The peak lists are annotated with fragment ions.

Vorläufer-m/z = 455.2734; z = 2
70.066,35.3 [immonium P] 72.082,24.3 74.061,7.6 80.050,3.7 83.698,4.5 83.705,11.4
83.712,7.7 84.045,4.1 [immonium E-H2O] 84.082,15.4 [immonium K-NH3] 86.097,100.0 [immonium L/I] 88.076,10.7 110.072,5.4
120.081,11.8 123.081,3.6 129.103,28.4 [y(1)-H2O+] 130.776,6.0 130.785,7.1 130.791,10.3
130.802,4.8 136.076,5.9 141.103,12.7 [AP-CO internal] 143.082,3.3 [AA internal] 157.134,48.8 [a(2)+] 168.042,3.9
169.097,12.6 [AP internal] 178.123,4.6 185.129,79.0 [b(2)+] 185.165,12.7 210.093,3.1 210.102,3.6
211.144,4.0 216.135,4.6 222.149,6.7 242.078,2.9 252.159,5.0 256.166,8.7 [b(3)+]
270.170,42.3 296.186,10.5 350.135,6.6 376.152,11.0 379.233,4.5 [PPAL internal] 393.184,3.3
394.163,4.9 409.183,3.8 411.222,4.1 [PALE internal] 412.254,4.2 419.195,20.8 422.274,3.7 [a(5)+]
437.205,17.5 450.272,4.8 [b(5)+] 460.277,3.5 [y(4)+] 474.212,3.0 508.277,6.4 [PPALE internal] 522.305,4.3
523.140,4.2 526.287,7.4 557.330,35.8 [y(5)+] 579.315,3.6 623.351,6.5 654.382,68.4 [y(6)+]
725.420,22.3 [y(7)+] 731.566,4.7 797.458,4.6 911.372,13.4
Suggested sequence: LAAPPALEK
Match probability: 98%
Chemical formula: C42H72N10O12; Calculated monoisotopic mass: 908.5331 Da; Mass error: -1.0 ppm; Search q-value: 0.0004; Protein match: Pleckstrin homology domain-containing family A member 2 (PLEKHA2, Q9HB19); Residues: 132-140; Taxon: Homo sapiens; Neutral mass: 908.532 Da; Order not shown by the fragments: L1-A2, A6-K9

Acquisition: Species sampled: Homo sapiens. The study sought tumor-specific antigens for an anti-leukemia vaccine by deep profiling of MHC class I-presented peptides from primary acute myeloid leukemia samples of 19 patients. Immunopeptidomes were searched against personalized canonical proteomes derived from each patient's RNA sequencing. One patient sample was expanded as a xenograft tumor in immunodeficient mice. About 98 million thawed leukemic blasts were snap-frozen. MHC class I peptides were immunopurified and analysed by label-free LC-MS/MS on a Q Exactive HF, mostly in two technical replicates per sample. Sample details: material: leukemic blasts; clinical group: acute myeloid leukemia; extract: MHC class I peptides. The peptides were analyzed without enzymatic digestion. MS/MS acquired on Q Exactive HF.